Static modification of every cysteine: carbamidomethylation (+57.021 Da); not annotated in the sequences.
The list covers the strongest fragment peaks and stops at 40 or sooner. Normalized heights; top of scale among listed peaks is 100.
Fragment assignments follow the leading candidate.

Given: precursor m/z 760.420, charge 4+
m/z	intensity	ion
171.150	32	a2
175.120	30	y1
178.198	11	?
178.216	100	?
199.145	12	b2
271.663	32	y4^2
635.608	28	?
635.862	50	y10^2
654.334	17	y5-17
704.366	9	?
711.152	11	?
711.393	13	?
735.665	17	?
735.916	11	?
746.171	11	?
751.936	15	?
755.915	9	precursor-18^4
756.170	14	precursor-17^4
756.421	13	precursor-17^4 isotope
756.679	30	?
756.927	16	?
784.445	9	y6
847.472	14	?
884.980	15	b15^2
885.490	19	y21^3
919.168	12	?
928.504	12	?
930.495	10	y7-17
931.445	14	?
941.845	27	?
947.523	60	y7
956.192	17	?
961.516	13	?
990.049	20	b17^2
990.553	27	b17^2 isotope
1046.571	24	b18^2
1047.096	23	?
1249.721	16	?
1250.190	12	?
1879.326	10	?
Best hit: VVSVDENFRPRNELIPLIYLENPRR - strong
PTMs: none | Share of listed intensity explained: 47% | Backbone bonds with an ion: 8 of 24 | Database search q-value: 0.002 | From protein: PZP alpha-2-macroglobulin like (LOC100430319, A0A1D5QF45) | Residues: 147-171 | Organism: Macaca mulatta | Order taken from the database: S3-V4, D5-I15, P16-L17, L20-E21, N22-R24

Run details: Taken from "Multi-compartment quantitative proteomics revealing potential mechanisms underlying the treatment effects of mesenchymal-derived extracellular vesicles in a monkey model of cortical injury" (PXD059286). Taxonomy: Macaca mulatta. The sample: material: depleted plasma; health: cortical injury of primary motor cortex; time: 14 days after injury (before second infusion). The digesting enzyme was trypsin. MS2 spectra: HCD, acquired on Orbitrap Fusion Lumos.